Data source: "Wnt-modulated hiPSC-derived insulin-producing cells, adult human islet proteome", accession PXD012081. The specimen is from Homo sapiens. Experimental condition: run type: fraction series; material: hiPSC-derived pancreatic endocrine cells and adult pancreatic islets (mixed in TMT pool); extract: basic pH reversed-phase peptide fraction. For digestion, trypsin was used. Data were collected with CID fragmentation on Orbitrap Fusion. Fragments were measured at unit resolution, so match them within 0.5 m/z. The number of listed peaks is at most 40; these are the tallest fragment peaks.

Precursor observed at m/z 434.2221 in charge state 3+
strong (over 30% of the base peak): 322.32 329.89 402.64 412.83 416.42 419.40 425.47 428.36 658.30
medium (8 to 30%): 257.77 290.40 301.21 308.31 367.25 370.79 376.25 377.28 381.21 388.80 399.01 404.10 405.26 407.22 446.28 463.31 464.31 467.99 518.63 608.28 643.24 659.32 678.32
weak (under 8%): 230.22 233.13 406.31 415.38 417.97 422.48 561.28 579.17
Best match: [+229.1629]-HM[+15.9949]EPDLSAR 98%
Formula: C51[13C]4H90N15[15N]O18S | Precursor error: +0.0 ppm | Intensity explained: 37% | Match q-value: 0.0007 | Protein match: Evolutionarily conserved signaling intermediate in Toll pathway, mitochondrial (ECSIT, Q9BQ95) | Species: Homo sapiens | Order not shown by the fragments: L6-R9
Ion assignments:
* 446.28 = y4
* 561.28 = y5
* 658.30 = y6
* 329.89 = y6++
* 467.99 = y8++
* 367.25 = b1
* 257.77 = b2++
* 643.24 = b3
* 322.32 = b3++
* 370.79 = b4++
* 419.40 = b5-H2O++
* 659.32 = y6 M+1